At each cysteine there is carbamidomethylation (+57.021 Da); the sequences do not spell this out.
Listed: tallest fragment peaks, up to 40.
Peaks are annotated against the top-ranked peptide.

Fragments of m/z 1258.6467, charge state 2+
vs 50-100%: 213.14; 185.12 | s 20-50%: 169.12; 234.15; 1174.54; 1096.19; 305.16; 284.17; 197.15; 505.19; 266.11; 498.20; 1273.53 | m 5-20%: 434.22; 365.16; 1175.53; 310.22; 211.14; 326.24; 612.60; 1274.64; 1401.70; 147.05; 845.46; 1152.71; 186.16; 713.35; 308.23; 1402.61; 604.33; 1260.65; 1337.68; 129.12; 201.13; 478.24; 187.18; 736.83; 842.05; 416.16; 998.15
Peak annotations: no ion series assigned
Best hit: no reliable match
Precursor neutral mass: 2515.279 Da

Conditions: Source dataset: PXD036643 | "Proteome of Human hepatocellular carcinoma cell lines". The sample was sourced from Homo sapiens. Sample conditions: run type: fraction series; strain: HCCLM3; material: cultured cells; health: hepatocellular carcinoma; medium: DMEM with 10% fetal bovine serum; extract: whole-cell lysate tryptic peptides, high-pH reversed-phase fractionated; fraction: 6. The sample was digested using trypsin. Mass spectrometer: Q Exactive HF. Fragmentation method: HCD. MS2 resolution: low (0.5 m/z tolerance).